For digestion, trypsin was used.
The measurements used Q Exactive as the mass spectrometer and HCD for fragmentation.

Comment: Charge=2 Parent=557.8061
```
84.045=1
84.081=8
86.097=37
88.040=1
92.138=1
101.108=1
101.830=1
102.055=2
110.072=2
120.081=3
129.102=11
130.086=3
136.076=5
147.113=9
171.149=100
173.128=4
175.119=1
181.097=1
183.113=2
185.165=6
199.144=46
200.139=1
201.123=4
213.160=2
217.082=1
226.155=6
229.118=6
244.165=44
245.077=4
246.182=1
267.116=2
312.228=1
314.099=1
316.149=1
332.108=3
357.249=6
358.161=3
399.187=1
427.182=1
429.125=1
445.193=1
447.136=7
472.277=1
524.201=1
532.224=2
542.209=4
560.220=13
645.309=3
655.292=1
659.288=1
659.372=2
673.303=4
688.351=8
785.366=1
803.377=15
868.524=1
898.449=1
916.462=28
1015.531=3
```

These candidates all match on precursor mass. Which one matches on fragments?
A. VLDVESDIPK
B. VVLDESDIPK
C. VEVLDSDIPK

The answer is B. b and y ion matches: 7 for A, 10 for B and 6 for C.

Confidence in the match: 0.99
Matched peaks: 147.113 is y1; 244.165 is y2; 357.249 is y3; 472.277 is y4; 688.351 is y6; 803.377 is y7; 916.462 is y8; 1015.531 is y9; 199.144 is b2; 312.228 is b3; 129.102 is y1-H2O; 130.086 is y1-NH3; 226.155 is y2-H2O; 785.366 is y7-H2O; 898.449 is y8-H2O; 171.149 is a2; 185.165 is internal VL-CO; 201.123 is internal LD-CO; 213.160 is internal VL; 217.082 is internal ES; 229.118 is internal LD; 245.077 is internal DE; 314.099 is internal DES-H2O; 316.149 is internal SDI; 332.108 is internal DES; 358.161 is internal LDE; 445.193 is internal LDES; 447.136 is internal DESD; 84.045 is imm(E-H2O); 84.081 is imm(K-NH3); 86.097 is imm(L/I); 88.040 is imm(D); 101.108 is imm(K); 102.055 is imm(E)